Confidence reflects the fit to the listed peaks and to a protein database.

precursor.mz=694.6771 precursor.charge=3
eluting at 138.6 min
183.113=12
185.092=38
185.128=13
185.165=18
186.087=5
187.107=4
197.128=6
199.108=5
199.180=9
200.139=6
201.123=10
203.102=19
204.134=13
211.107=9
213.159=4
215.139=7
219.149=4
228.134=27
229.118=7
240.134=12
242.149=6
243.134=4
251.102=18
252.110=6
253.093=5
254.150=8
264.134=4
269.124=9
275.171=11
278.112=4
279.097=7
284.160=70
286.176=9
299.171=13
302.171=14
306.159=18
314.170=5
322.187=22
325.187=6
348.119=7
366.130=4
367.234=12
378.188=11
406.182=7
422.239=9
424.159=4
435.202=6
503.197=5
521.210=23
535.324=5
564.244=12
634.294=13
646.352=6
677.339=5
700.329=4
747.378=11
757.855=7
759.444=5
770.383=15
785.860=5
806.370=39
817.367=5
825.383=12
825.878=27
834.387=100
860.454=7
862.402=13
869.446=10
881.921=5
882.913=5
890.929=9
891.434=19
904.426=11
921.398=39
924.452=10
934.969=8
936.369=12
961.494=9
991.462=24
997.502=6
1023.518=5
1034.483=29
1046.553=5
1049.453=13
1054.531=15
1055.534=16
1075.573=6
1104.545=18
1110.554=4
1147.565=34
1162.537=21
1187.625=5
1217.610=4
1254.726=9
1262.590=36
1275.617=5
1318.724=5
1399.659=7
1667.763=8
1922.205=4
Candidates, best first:
- TTVIPGNHDLIDLEEEMR: 99%
Mods: none | Formula: C88H144N24O32S | Precursor mass error: -0.2 ppm | Explained intensity: 55% | Cleavages seen: 13 of 17 | Precursor neutral mass: 2081.009 Da | Order taken from the database: G6-N7, L13-E14, M17-R18
Annotation:
  834.387 y14++
  284.160 b3-H2O
  921.398 y7
  806.370 y6
  185.092 b2-H2O
  1262.590 y10
  1147.565 y9
  1034.483 y8
  825.878 y14-NH3++
  521.210 int(PGNHD)
  203.102 b2
  891.434 y15++ iso1
  306.159 y2
  185.165 int(VI-CO)
  302.171 b3
  634.294 int(PGNHDL)
  564.244 y4
  367.234 int(VIPG)
  825.383 y14-H2O++
  183.113 int(TV-H2O)
  201.123 int(TV)
  890.929 y15++
  269.124 int(PGN)
  1667.763 y14
  215.139 int(LE-CO)
  1399.659 y11
  406.182 int(PGNH)
  229.118 int(DL)
  435.202 y3
  252.110 int(NH)
  881.921 y15-H2O++
  785.860 y13++
  253.093 int(HD)
  213.159 int(VI)
  700.329 y11++
  243.134 int(LE)
  424.159 int(GNHD)
Likely also present: LNAIVNHPTM(+15.99)PVQIIFAGK, charge 3, m/z 693.72; its peaks: y2 204.134, b2 228.134, y3 275.171, b3 299.171, y4 422.239, y5 535.324

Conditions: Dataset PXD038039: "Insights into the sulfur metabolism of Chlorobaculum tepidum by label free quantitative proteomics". Species of origin: Chlorobaculum tepidum TLS. The sample: material: whole cell lysate; time: 20 hours post incubation. Enzyme used for proteolysis: trypsin. How were the ions fragmented? By HCD.